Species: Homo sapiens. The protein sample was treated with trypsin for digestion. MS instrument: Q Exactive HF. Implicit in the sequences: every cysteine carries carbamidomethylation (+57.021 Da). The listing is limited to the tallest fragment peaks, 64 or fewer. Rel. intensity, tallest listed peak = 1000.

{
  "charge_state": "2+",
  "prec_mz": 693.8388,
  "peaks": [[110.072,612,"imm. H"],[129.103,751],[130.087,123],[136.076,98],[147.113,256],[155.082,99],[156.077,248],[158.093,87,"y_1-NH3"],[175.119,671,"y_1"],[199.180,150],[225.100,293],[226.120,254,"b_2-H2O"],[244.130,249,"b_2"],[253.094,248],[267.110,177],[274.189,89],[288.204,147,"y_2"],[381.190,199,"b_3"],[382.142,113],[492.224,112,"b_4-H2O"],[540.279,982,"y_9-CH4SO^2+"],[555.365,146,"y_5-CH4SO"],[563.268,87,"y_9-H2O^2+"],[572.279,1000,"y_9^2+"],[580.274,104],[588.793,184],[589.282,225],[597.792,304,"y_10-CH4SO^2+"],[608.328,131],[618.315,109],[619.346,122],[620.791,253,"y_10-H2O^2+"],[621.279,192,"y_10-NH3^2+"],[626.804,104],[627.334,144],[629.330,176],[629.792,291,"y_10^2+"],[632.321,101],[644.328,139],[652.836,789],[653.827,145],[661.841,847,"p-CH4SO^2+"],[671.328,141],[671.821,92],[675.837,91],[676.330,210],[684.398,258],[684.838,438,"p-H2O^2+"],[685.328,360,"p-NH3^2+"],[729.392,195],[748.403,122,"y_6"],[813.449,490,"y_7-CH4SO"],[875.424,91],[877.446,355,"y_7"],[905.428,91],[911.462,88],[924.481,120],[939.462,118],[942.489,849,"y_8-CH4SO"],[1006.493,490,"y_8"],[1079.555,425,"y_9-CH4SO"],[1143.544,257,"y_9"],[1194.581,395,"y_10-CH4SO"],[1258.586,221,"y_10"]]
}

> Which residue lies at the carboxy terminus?
R, arginine.

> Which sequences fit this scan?
KN[Deamidated]HEEEM[Oxidation]LALR (0.99)

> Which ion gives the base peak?
m/z 572.279 is assigned as y_9^2+, that is, the last 9 residues (HEEEMLALR), charge 2+.

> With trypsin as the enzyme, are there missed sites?
The missed-cleavage count is 1, with no cut after K1.